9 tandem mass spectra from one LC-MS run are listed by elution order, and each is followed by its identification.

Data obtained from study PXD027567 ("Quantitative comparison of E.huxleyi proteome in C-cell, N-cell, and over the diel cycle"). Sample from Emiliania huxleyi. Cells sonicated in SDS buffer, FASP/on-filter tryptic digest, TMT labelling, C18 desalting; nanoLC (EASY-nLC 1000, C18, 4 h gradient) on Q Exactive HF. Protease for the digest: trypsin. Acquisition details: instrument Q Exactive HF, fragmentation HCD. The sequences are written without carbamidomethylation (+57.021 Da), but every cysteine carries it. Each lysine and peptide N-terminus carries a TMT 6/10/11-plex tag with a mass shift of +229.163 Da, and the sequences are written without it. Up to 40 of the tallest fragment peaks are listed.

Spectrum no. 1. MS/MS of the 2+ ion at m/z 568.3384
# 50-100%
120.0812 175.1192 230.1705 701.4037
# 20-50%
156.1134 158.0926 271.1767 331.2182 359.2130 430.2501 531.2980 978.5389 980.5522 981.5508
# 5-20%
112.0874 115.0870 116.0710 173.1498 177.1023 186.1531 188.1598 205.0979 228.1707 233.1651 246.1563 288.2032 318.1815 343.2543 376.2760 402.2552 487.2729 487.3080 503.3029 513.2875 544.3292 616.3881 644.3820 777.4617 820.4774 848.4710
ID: EATIGFLR 0.99
Mods: only the fixed ones | Monoisotopic mass: 1134.6600 Da | Precursor error: +2.0 ppm | Explained intensity: 75%
Peaks accounted for: 175.12: y1, 288.20: y2, 777.46: y7, 359.21: b1, 430.25: b2, 531.30: b3, 644.38: b4, 701.40: b5, 848.47: b6, 158.09: y1-NH3, 271.18: y2-NH3, 513.29: b3-H2O, 331.22: a1, 402.26: a2, 503.30: a3, 616.39: a4, 820.48: a6, 177.10: int(GF-CO), 205.10: int(GF), 318.18: int(IGF), 112.09: imm(R-NH3), 120.08: imm(F), 230.17: tag ion

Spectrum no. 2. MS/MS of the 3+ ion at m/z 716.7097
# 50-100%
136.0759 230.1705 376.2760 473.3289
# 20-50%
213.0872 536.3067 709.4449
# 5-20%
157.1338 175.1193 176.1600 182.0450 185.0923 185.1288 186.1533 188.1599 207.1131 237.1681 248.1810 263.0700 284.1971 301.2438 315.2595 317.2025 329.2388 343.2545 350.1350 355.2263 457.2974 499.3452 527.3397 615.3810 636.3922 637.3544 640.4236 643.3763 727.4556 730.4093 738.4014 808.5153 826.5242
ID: SPLLSVYADM(ox)STTCK selected as M+1 0.99
Mods: oxidation on M10 | Monoisotopic mass: 2146.1056 Da | Explained intensity: 57% | Protein's organism: Emiliania huxleyi
Peaks accounted for: 376.28: y1, 536.31: y2, 637.35: y3, 738.40: y4, 317.20: b1, 527.34: b3, 640.42: b4, 727.46: b5, 826.52: b6, 709.44: b5-H2O, 808.52: b6-H2O, 499.35: a3, 263.07: int(DM(ox)), 350.14: int(YAD), 136.08: imm(Y), 230.17: tag ion

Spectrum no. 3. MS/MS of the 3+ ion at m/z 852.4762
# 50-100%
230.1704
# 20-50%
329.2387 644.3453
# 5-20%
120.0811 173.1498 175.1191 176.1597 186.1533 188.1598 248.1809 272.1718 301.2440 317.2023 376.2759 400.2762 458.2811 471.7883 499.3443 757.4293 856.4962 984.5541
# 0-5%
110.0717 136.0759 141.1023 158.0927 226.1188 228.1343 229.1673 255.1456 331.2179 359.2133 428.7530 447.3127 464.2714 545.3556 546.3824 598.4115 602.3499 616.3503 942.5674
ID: VEGELVQVALNDDNQAKPR selected as M+2 0.99
Mods: only the fixed ones | Monoisotopic mass: 2552.3964 Da | Explained intensity: 64% | Protein's organism: Emiliania huxleyi
Peaks accounted for: 175.12: y1, 272.17: y2, 942.57: y6, 471.79: y6++, 329.24: b1, 458.28: b2, 644.35: b4, 757.43: b5, 856.50: b6, 984.55: b7, 158.09: y1-NH3, 255.15: y2-NH3, 301.24: a1, 616.35: a4, 230.17: tag ion

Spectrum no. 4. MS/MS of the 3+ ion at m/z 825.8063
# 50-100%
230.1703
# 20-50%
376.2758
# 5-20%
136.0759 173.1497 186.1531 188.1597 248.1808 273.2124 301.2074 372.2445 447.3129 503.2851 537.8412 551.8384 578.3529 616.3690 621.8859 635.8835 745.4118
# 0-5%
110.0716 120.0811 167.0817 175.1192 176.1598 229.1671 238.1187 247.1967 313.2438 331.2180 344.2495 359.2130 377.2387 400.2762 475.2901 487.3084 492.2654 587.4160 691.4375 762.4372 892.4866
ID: AAMLEKPAPSAEELMAK selected as M+1 0.99
Mods: only the fixed ones | Monoisotopic mass: 2473.3893 Da | Explained intensity: 73% | Protein's organism: Emiliania huxleyi
Peaks accounted for: 376.28: y1, 447.31: y2, 578.35: y3, 691.44: y4, 301.21: b1, 372.24: b2, 503.29: b3, 616.37: b4, 745.41: b5, 551.84: b6++, 635.88: b8++, 892.49: b13++, 273.21: a1, 344.25: a2, 475.29: a3, 487.31: int(EK), 230.17: tag ion

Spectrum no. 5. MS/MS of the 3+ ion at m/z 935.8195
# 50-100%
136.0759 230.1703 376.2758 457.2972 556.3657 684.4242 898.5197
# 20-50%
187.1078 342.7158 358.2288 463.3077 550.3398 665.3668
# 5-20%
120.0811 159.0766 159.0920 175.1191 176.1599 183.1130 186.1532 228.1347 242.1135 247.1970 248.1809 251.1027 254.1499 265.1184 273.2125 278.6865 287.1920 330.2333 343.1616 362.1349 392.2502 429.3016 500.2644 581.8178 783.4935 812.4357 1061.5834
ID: GAVVQVDYTGTLASDGTQFDSSK selected as M+1 0.99
Mods: only the fixed ones | Monoisotopic mass: 2803.4282 Da | Explained intensity: 79% | Protein's organism: Emiliania huxleyi
Peaks accounted for: 376.28: y1, 463.31: y2, 550.34: y3, 665.37: y4, 812.44: y5, 287.19: b1, 358.23: b2, 457.30: b3, 556.37: b4, 684.42: b5, 783.49: b6, 898.52: b7, 1061.58: b8, 330.23: a2, 429.30: a3, 159.08: int(TG), 228.13: int(VQ), 265.12: int(YT), 343.16: int(QVD), 120.08: imm(F), 136.08: imm(Y), 230.17: tag ion

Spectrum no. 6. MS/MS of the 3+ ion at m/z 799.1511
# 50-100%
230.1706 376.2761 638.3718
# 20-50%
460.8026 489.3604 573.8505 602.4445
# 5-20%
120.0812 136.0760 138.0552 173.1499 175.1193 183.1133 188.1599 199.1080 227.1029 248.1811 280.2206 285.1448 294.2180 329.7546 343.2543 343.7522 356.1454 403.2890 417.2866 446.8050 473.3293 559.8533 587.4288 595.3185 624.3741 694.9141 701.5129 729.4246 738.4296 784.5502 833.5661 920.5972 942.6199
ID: KVFSPEEISAM(ox)VLIK selected as M+1 0.99
Mods: oxidation on M11 | Monoisotopic mass: 2393.4212 Da | Explained intensity: 78%
Peaks accounted for: 376.28: y1, 489.36: y2, 602.44: y3, 701.51: y4, 587.43: b1, 294.22: b1++, 343.75: b2++, 833.57: b3, 417.29: b3++, 920.60: b4, 460.80: b4++, 573.85: b6++, 638.37: b7++, 694.91: b8++, 738.43: b9++, 784.55: y5-CH4SO, 942.62: y7-CH4SO, 729.42: b9-H2O++, 199.11: int(PE-CO), 227.10: int(PE), 356.15: int(PEE), 120.08: imm(F), 230.17: tag ion

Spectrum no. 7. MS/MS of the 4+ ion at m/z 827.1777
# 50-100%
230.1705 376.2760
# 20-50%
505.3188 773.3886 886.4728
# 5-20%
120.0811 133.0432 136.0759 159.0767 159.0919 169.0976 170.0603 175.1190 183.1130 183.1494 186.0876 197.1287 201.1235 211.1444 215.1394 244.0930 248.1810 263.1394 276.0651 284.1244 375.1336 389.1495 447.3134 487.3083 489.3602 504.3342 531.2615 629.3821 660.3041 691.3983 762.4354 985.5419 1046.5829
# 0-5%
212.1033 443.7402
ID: EGDEIIVCDLTGTGAQDAAIGQVAWEK selected as M+1 0.90
Mods: only the fixed ones | Monoisotopic mass: 3303.6699 Da | Explained intensity: 76%
Peaks accounted for: 376.28: y1, 505.32: y2, 691.40: y3, 762.44: y4, 1046.58: y7, 531.26: b3, 660.30: b4, 773.39: b5, 886.47: b6, 985.54: b7, 487.31: y2-H2O, 159.08: int(TG), 186.09: int(GQ), 197.13: int(LT-H2O), 215.14: int(LT), 244.09: int(QD), 276.07: int(CD), 375.13: int(VCD), 389.15: int(CDL), 133.04: imm(C(cam)), 159.09: imm(W), 230.17: tag ion

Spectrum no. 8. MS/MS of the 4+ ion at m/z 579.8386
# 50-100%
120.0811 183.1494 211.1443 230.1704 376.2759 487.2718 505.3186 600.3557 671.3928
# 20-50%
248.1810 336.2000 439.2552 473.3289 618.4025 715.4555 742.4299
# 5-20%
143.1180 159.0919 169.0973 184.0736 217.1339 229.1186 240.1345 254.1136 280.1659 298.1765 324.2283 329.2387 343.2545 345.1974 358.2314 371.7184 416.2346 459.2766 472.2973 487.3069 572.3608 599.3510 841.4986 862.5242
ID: DAALAAVSSPLLDFPIEK selected as M+1 0.99
Mods: only the fixed ones | Monoisotopic mass: 2314.3190 Da | Explained intensity: 84% | Protein's organism: Emiliania huxleyi
Peaks accounted for: 376.28: y1, 505.32: y2, 618.40: y3, 715.46: y4, 358.23: y4++, 862.52: y5, 345.20: b1, 416.23: b2, 487.27: b3, 600.36: b4, 671.39: b5, 742.43: b6, 841.50: b7, 487.31: y2-H2O, 459.28: a3, 572.36: a4, 183.15: int(PL-CO), 211.14: int(PL), 229.12: int(LD), 280.17: int(SPL-H2O), 298.18: int(SPL), 324.23: int(PLL), 439.26: int(PLLD), 120.08: imm(F), 230.17: tag ion

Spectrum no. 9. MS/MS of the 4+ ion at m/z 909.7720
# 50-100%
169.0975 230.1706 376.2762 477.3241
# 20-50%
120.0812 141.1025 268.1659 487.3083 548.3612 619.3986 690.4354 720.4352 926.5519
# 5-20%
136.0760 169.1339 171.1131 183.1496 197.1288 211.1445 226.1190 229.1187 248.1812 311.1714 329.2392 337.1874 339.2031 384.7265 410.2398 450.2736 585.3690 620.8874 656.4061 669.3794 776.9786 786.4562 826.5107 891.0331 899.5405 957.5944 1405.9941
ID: ESAVKPVAAQIVEAIIDDDSPAPAVAAATK selected as M+1 0.99
Mods: only the fixed ones | Monoisotopic mass: 3634.0438 Da | Explained intensity: 82%
Peaks accounted for: 376.28: y1, 477.32: y2, 548.36: y3, 619.40: y4, 690.44: y5, 957.59: y8, 487.31: b5++, 585.37: b7++, 620.89: b8++, 656.41: b9++, 720.44: b10++, 776.98: b11++, 826.51: b12++, 891.03: b13++, 926.55: b14++, 141.10: int(PA-CO), 169.10: int(PA), 169.13: int(PV-CO), 171.11: int(AV), 197.13: int(PV), 229.12: int(VE), 268.17: int(PVA), 337.19: int(PAPA), 339.20: int(PVAA), 410.24: int(PAVAA), 230.17: tag ion